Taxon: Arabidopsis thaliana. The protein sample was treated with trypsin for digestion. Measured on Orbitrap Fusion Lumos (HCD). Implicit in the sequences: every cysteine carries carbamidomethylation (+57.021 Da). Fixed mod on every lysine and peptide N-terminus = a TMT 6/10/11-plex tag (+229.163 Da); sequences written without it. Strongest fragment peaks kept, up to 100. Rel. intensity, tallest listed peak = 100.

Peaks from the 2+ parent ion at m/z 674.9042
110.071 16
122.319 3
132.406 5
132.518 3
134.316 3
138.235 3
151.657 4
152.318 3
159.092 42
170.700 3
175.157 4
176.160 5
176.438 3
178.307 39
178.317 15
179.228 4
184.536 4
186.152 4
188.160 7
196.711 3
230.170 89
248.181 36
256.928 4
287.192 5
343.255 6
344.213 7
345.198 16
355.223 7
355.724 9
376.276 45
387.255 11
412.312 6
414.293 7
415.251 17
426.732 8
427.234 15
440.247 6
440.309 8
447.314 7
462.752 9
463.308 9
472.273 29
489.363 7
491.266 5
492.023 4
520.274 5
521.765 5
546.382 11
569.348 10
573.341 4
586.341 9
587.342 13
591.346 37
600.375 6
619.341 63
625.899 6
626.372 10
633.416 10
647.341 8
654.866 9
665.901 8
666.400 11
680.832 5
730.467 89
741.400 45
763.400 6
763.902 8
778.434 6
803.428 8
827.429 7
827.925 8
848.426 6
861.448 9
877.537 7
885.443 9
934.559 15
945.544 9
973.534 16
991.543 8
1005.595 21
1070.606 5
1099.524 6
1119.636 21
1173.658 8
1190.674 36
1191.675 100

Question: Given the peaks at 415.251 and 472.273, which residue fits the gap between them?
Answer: Peak-to-peak difference 57.022; matches glycine (G), residue mass 57.021.

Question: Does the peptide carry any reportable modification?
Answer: Modifications to report: none.

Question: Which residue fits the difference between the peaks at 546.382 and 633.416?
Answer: Here the gap is 87.034, a match for serine (S) with its residue mass of 87.032.

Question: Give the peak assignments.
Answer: y1 376.276; y2 489.363; y3 546.382; y4 633.416; y5 730.467; y6 877.537; y7 934.559; y8 1005.595; b1 287.192; b2 344.213; b3 415.251; b4 472.273; b5 619.341; b7 803.428; b9 973.534; a3 387.255; a5 591.346; a9 945.544; parent-H2O^2+ 665.901; intact tag 230.170; parent-H2O^2+ isotope 666.400

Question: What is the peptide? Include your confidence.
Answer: GGAGFPSGLK, secure

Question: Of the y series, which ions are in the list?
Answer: y1, y2, y3, y4, y5, y6, y7 and y8.

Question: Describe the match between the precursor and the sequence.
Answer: Expected m/z 674.9031; deviation +1.6 ppm.

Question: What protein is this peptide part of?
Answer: NADH dehydrogenase [ubiquinone] flavoprotein 1, mitochondrial (At5g08530, Q9FNN5), residues 112 to 121.

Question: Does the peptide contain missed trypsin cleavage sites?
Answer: None present.